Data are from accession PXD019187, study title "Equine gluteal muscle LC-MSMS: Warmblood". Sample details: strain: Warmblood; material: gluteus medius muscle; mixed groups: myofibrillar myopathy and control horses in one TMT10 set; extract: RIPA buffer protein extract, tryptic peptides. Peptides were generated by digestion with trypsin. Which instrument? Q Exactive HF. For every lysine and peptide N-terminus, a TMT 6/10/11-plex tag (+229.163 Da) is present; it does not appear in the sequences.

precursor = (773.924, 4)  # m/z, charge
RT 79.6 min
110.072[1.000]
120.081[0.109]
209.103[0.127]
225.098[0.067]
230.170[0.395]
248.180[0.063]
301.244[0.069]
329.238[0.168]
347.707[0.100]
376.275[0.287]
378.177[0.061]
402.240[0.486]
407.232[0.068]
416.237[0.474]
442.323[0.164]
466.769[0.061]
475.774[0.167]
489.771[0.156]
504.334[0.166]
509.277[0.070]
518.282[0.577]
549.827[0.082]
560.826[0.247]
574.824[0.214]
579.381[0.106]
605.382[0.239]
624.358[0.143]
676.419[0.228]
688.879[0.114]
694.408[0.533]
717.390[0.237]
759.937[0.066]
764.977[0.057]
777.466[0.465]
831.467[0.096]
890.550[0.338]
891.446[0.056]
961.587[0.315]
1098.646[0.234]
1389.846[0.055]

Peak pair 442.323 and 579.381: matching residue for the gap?
They sit 137.058 apart, and that matches histidine (H) (residue mass 137.059).

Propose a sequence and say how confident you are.
VIHDHFGIVEGLM[Oxidation]TTVHAITATQK, probability 0.99

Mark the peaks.
376.28 -> y1 | 504.33 -> y2 | 605.38 -> y3 | 676.42 -> y4 | 777.47 -> y5 | 890.55 -> y6 | 961.59 -> y7 | 1098.65 -> y8 | 549.83 -> y8++ | 329.24 -> b1 | 442.32 -> b2 | 579.38 -> b3 | 694.41 -> b4 | 347.71 -> b4++ | 831.47 -> b5 | 416.24 -> b5++ | 489.77 -> b6++ | 518.28 -> b7++ | 574.82 -> b8++ | 624.36 -> b9++ | 688.88 -> b10++ | 717.39 -> b11++ | 407.23 -> b5-H2O++ | 509.28 -> b7-H2O++ | 301.24 -> a1 | 209.10 -> int. HA | 110.07 -> immonium H | 120.08 -> immonium F | 230.17 -> whole tag

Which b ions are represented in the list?
b1, b2, b3, b4, b5, b6, b7, b8, b9, b10 and b11.